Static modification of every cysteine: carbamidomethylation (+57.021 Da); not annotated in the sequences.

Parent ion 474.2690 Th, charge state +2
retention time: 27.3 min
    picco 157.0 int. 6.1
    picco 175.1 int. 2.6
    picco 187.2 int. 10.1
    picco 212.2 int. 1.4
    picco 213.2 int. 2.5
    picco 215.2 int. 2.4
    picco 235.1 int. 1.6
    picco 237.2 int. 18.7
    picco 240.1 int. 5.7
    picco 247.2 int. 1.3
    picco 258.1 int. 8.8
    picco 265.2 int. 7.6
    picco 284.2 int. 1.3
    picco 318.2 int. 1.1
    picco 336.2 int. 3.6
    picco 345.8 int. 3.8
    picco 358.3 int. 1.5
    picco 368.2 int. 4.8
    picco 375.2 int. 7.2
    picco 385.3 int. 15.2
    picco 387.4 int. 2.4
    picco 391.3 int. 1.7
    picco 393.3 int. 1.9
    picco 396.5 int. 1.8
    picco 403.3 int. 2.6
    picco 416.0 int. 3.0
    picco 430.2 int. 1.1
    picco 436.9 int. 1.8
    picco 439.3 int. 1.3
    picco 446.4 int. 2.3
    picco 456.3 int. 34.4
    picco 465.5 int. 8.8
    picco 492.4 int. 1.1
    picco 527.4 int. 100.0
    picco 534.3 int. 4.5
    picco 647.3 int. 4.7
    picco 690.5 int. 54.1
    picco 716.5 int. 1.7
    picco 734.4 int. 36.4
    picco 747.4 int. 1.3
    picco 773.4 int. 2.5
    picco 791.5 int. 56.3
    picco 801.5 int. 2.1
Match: GVTYAAPLR (confident)
Elemental formula: C43H70N12O12; Monoisotopic mass: 946.5236 Da; Precursor mass error: -0.2 ppm; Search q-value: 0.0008; Neutral mass: 946.523 Da
Fragment matches:
527.4: y5
791.5: y7
690.5: y6
456.3: y4
385.3: y3
258.1: b3
465.5: p-18(2+)
240.1: b3-18
368.2: y3-17
345.8: y6(2+)
175.1: y1
403.3: b4-18

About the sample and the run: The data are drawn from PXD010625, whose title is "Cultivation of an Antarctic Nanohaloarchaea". Conditions of this sample: run type: fraction series; organism: Candidatus Nanohaloarchaeum antarcticus with Halorubrum lacusprofundi (enrichment co-culture); material: cells (whole cell protein extract); extract: SDS-PAGE gel slice, in-gel trypsin digest; fraction: gel slice 175-315 kDa. Digestion was done with trypsin. Acquisition instrument: Orbitrap Fusion Lumos. The fragment scans are low resolution (about ±0.5 m/z).